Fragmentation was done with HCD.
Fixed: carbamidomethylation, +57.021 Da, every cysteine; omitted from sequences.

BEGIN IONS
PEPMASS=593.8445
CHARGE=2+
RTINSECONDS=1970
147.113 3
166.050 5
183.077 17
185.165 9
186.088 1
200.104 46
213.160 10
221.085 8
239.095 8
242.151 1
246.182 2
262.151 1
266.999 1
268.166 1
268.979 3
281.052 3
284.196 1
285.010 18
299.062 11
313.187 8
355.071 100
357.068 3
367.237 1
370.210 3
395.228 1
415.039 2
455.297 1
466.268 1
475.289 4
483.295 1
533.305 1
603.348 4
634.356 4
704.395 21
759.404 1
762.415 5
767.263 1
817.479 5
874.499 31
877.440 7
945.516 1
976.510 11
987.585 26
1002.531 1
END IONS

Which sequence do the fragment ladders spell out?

The 2+ precursor at m/z 593.8445 corresponds to a neutral mass of 1185.674 Da.

In the y series, reading runs from the C-terminus and begins at water plus a proton (19.018):
y1 147.113: +128.095 = K
y2 246.182: +99.069 = V
y4 475.289: +229.107 = a gap that could be Q + T
y5 603.348: +128.059 = Q
y6 704.395: +101.047 = T
y7 817.479: +113.084 = L/I
y8 874.499: +57.020 = G
y9 987.585: +113.086 = L/I
Delta mass, final y ion to intact peptide (MH+): 199.10 = a gap that could be A + Q

b ions read from the N-terminal end; the starting point is a proton (1.007):
b2 200.104: +199.097 = a gap that could be A + Q
b3 313.187: +113.083 = L/I
b4 370.210: +57.023 = G
b5 483.295: +113.085 = L/I

Reading, N- to C-terminus: {199.097}LGLTQ{229.107}VK (unresolved stretches are given as masses). Each L may be isoleucine.

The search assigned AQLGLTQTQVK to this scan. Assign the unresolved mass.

199.097: AQ, 199.096 by calculation
229.107: TQ, 229.106 by calculation
The peptide's calculated mass is 1185.672 Da.

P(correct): 0.99
Assigned peaks:
147.113,y1+
246.182,y2+
475.289,y4+
603.348,y5+
704.395,y6+
817.479,y7+
874.499,y8+
987.585,y9+
200.104,b2+
313.187,b3+
370.210,b4+
483.295,b5+
183.077,b2-NH3+
466.268,b5-NH3+
455.297,a5+
242.151,internal QL
284.196,internal LGL